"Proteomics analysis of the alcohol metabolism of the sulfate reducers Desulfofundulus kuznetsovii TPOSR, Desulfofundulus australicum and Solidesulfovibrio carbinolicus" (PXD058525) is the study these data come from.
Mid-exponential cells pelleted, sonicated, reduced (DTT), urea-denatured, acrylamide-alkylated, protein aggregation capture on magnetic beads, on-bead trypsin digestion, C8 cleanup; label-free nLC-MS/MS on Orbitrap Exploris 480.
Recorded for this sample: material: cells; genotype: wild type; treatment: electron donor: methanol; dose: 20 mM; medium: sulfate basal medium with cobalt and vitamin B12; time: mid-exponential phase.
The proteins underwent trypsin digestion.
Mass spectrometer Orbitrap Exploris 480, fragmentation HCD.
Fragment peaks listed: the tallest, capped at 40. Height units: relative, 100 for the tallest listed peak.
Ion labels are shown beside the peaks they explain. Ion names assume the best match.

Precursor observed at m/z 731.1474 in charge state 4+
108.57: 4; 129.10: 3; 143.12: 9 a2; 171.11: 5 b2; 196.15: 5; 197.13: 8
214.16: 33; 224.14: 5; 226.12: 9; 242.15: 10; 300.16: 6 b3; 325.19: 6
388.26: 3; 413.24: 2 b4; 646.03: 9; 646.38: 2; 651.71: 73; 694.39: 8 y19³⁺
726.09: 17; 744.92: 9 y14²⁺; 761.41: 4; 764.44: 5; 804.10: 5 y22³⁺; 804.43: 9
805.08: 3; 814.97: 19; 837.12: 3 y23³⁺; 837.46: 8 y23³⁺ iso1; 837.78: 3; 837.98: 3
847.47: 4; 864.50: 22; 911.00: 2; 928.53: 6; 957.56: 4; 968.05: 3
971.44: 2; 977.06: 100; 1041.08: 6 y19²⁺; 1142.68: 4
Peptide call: GIELVEAEPYFGKPGVPGVDRPPTQLR (90%)
Mods: none
Elemental formula: C133H209N35O39
Calculated monoisotopic mass: 2920.5447 Da
Matched intensity: 14%
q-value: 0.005
Source protein: 2-oxoglutarate ferredoxin oxidoreductase subunit alpha (SAMN02745219_02100, A0A1M6HUB1)
Measured neutral mass: 2920.560 Da
Order taken from the database: G1-I2, E6-E8, P9-K13, P14-R27